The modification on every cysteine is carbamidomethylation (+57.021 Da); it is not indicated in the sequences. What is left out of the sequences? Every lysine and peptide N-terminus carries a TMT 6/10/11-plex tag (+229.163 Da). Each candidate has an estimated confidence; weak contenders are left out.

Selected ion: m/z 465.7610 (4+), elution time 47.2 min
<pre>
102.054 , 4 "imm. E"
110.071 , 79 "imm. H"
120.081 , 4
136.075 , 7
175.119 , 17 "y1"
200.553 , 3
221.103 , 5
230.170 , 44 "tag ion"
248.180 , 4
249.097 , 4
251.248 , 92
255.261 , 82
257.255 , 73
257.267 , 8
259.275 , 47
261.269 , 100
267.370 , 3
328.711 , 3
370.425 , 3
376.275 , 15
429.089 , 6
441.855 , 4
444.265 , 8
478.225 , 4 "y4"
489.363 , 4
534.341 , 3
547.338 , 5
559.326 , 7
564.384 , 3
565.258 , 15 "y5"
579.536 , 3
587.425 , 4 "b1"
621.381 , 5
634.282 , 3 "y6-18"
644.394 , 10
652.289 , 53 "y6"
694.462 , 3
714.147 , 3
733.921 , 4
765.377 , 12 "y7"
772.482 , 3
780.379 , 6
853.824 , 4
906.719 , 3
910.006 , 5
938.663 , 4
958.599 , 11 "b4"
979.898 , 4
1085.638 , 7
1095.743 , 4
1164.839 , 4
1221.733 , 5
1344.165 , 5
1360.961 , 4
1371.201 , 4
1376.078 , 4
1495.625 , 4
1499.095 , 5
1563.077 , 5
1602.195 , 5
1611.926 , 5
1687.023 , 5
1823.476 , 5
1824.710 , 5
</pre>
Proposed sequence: KLEEHLSSSSER (0.99)
Mods: only the fixed ones
Chemical formula: C73[13C]8H136N20[15N]2O27
Calculated monoisotopic mass: 1859.0154 Da
Mass error: -0.3 ppm
Intensity explained: 28%
From protein: Nucleoprotein TPR (MGAL_10B042944, A0A8B6CXG1)
Residues: 1128-1139
Precursor neutral mass: 1859.015 Da

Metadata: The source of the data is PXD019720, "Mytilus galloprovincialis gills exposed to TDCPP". Sample organism: Mytilus galloprovincialis. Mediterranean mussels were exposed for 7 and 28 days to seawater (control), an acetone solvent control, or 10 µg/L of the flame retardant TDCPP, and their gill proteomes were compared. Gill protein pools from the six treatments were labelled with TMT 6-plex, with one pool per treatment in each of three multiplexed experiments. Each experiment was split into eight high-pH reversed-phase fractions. Sample details: run type: fraction series; material: gills; mixed conditions: control, solvent control (acetone) and TDCPP 10 µg/L at 7 and 28 days; extract: high pH reversed-phase peptide fraction; fraction: fraction 7. Cleaved with trypsin. Recorded on LTQ Orbitrap Elite.